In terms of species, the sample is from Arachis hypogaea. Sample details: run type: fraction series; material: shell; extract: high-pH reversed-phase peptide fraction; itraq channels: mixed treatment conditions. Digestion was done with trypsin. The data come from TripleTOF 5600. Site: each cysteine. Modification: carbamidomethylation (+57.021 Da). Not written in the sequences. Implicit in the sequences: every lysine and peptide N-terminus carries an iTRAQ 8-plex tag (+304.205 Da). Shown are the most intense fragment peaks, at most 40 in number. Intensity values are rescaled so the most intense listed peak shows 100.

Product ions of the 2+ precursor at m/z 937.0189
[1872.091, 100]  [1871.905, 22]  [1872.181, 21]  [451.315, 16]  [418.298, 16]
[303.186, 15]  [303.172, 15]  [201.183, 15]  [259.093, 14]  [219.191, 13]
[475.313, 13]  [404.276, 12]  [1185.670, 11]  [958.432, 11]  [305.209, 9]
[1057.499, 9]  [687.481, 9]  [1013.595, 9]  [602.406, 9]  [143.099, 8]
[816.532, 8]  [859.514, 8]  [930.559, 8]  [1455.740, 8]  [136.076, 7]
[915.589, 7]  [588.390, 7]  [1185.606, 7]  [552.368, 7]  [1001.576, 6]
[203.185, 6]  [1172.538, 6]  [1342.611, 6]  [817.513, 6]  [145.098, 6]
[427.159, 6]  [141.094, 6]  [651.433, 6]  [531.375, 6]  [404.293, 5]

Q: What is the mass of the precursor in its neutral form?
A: 1872.023 Da; that is (m/z − 1.00728) times 2.

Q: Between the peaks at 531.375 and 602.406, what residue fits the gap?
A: The spacing of 71.031 matches alanine (A), whose residue mass is 71.037.

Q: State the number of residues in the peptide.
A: 15 amino acid residues.

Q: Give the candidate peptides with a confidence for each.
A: LLAVDVPMASGPDQR
Confidence in the match: 99%

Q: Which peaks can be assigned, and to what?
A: 303.172 y2, 958.432 y9, 1057.499 y10, 1172.538 y11, 1342.611 y13, 1455.740 y14, 418.298 b1, 531.375 b2, 602.406 b3, 915.589 b6, 305.209 tag ion

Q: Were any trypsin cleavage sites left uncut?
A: It has none.